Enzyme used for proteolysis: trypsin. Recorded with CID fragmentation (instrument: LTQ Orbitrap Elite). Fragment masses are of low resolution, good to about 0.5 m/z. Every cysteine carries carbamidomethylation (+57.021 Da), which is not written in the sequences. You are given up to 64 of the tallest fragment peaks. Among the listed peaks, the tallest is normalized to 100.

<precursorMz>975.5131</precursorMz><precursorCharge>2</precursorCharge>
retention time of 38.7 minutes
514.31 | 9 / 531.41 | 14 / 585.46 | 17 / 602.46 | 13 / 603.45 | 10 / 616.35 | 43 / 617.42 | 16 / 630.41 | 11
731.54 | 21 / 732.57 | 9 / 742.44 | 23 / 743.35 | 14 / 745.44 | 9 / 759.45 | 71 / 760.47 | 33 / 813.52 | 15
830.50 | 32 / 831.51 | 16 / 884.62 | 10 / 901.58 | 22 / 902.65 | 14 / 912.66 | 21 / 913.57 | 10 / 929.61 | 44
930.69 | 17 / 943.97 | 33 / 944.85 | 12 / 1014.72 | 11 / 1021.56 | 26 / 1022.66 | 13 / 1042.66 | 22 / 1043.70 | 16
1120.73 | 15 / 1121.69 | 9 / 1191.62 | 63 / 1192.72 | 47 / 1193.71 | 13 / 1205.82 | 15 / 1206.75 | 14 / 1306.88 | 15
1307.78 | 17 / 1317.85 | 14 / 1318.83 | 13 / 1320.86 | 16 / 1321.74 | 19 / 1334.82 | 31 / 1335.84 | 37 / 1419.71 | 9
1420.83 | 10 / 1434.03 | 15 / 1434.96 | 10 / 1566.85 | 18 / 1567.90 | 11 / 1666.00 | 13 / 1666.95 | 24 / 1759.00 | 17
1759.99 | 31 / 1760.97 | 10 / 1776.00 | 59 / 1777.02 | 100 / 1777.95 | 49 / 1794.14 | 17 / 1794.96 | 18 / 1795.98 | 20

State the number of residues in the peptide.
16 amino acid residues.

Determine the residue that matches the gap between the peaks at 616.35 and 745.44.
The residue mass of glutamate (E) is 129.04, which matches the gap of 129.09.

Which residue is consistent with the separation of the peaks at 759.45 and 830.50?
Measured gap 71.05 versus residue mass 71.04: a match to alanine (A).

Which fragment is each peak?
m/z 616.35: y(5)
m/z 745.44: y(6) +E
m/z 1021.56: y(8) +IM[+31.9898]
m/z 1120.73: y(9) +V
m/z 1191.62: y(10) +A
m/z 1419.71: y(12) +VE
m/z 1566.85: y(13) +F
m/z 1666.00: y(14) +V
m/z 531.41: b(4)
m/z 630.41: b(5) +V
m/z 759.45: b(6) +E
m/z 830.50: b(7) +A
m/z 929.61: b(8) +V
m/z 1042.66: b(9) +I
m/z 1205.82: b(10) +M[+31.9898]
m/z 1334.82: b(11) +E
m/z 1776.00: b(15)
m/z 514.31: b(4)-NH3
m/z 742.44: b(6)-NH3
m/z 813.52: b(7)-NH3
m/z 1759.00: b(15)-NH3
m/z 602.46: a(5)
m/z 731.54: a(6)
m/z 901.58: a(8)
m/z 617.42: y(5) isotope
m/z 743.35: b(6)-NH3 isotope
m/z 760.47: b(6) isotope
m/z 831.51: b(7) isotope
m/z 930.69: b(8) isotope
m/z 1022.66: y(8) isotope
m/z 1043.70: b(9) isotope
m/z 1121.69: y(9) isotope
m/z 1192.72: y(10) isotope
m/z 1206.75: b(10) isotope
m/z 1420.83: y(12) isotope
m/z 1567.90: y(13) isotope

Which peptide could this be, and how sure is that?
RQVFVEAVIM[+31.9898]EVNLDR (confidence 0.90)

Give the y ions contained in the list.
y5, y6, y8, y9, y10, y12, y13 and y14.

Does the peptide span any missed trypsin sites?
Yes, 1; the enzyme did not cut after R1.

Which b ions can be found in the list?
b4, b5, b6, b7, b8, b9, b10, b11 and b15.

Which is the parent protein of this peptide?
General secretion pathway protein D (gspD, Q1D9E0, Myxococcus xanthus), residues 432 to 447.